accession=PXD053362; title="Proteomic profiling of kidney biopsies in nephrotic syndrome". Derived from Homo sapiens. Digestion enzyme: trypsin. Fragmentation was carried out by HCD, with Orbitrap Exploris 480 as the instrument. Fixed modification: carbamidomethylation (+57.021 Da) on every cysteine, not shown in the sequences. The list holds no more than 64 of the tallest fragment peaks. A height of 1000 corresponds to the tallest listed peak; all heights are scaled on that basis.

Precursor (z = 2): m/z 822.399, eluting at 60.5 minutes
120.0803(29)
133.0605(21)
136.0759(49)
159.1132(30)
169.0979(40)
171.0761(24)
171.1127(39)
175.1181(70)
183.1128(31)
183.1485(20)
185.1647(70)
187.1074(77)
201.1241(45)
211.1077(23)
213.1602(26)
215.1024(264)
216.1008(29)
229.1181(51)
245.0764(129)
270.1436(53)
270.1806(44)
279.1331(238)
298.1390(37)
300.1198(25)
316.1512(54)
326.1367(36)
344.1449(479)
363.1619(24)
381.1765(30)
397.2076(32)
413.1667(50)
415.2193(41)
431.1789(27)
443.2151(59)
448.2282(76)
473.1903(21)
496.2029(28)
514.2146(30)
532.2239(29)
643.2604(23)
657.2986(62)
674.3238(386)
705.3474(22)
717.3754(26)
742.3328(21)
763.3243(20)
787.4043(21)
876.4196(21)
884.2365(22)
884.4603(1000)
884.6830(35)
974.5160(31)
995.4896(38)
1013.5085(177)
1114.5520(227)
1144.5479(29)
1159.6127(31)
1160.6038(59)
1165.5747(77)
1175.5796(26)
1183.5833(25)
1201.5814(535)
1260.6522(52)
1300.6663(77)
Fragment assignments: 175.1181 = y1 | 187.1074 = a2 | 201.1241 = int. EV-CO | 211.1077 = int. EV-H2O | 215.1024 = b2 | 229.1181 = int. EV | 245.0764 = int. DE | 316.1512 = a3 | 326.1367 = b3-H2O | 344.1449 = b3 | 415.2193 = a4 | 431.1789 = int. DEVS | 443.2151 = b4 | 448.2282 = y3 | 657.2986 = y5-NH3 | 674.3238 = y5 | 742.3328 = b7-H2O | 787.4043 = y6 | 884.4603 = y7 | 995.4896 = y8-H2O | 1013.5085 = y8 | 1114.5520 = y9 | 1183.5833 = y10-H2O | 1201.5814 = y10 | 1300.6663 = y11
Best hit: VDEVSTEPIPESWR
Assignment confidence: high, 99%
Chemical formula: C72H110N18O26
Theoretical neutral mass: 1642.7839 Da
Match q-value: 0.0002
Source protein: Long-chain fatty acid transport protein 2 (SLC27A2, O14975)